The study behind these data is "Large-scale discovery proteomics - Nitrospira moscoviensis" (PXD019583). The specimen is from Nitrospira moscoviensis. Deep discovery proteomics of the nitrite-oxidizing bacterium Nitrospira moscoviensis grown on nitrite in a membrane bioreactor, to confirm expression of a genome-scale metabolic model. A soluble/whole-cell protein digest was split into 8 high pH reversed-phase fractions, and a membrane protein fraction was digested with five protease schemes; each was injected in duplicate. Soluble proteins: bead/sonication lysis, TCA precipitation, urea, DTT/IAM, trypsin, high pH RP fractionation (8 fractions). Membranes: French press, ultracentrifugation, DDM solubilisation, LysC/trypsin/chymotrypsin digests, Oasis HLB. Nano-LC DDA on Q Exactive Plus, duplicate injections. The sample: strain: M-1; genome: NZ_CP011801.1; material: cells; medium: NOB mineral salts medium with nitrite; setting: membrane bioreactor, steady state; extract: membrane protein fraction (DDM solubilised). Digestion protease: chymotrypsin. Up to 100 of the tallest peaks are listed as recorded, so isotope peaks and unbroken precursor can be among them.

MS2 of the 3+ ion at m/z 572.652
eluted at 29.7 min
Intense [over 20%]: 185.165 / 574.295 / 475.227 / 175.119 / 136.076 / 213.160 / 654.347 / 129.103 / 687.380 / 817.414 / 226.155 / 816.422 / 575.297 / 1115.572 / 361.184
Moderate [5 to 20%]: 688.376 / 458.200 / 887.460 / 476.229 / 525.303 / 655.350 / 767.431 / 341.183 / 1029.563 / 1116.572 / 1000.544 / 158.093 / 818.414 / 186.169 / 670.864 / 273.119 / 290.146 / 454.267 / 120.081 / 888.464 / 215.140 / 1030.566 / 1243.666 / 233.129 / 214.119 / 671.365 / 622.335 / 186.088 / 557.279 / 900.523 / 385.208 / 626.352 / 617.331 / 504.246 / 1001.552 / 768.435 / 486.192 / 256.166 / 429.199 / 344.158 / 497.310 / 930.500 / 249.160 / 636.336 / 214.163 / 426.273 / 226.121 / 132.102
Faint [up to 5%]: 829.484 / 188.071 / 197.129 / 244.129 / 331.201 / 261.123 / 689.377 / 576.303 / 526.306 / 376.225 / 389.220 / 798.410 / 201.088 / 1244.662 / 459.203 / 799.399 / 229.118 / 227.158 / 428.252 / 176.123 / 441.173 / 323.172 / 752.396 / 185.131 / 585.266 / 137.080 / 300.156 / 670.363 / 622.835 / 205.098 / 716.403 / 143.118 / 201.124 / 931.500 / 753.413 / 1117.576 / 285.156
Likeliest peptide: VLYPKDLAEIVNADR
Confidence in the match: confident
Protein match: OmpA-like domain-containing protein (NITMOv2_2507, A0A0K2GD97)
Position in protein: 499-513
Organism: Nitrospira moscoviensis
Measured neutral mass: 1714.934 Da
Assignments:
136.076 → immonium Y
137.080 → immonium Y iso1
158.093 → y1-17
175.119 → y1
176.123 → y1 iso1
185.165 → a2
186.088 → int NA
186.169 → a2 iso1
201.088 → int AE
201.124 → int DL-28
213.160 → b2
214.119 → int VN
214.163 → b2 iso1
226.155 → int PK
227.158 → int PK iso1
229.118 → int DL
233.129 → int YP-28
244.129 → int KD
261.123 → int YP
273.119 → y2-17
285.156 → int VNA
290.146 → y2
300.156 → int DLA
341.183 → int PKD
344.158 → y3-17
361.184 → y3
376.225 → b3
389.220 → int YPK
428.252 → int KDLA
429.199 → int DLAE
454.267 → int PKDL
458.200 → y4-17
459.203 → y4-17 iso1
475.227 → y4
476.229 → y4 iso1
504.246 → int YPKD
525.303 → int PKDLA
526.306 → int PKDLA iso1
574.295 → y5
575.297 → y5 iso1
576.303 → y5 iso2
622.335 → y11^2
622.835 → y11^2 iso1
654.347 → int PKDLAE
655.350 → int PKDLAE iso1
670.864 → y12^2
671.365 → y12^2 iso1
687.380 → y6
716.403 → b6
752.396 → y13^2
798.410 → y7-18
799.399 → y7-17
816.422 → y7
829.484 → b7
887.460 → y8
888.464 → y8 iso1
900.523 → b8
1000.544 → y9
1001.552 → y9 iso1
1029.563 → b9
1030.566 → b9 iso1
1115.572 → y10
1116.572 → y10 iso1
1117.576 → y10 iso2
1243.666 → y11
1244.662 → y11 iso1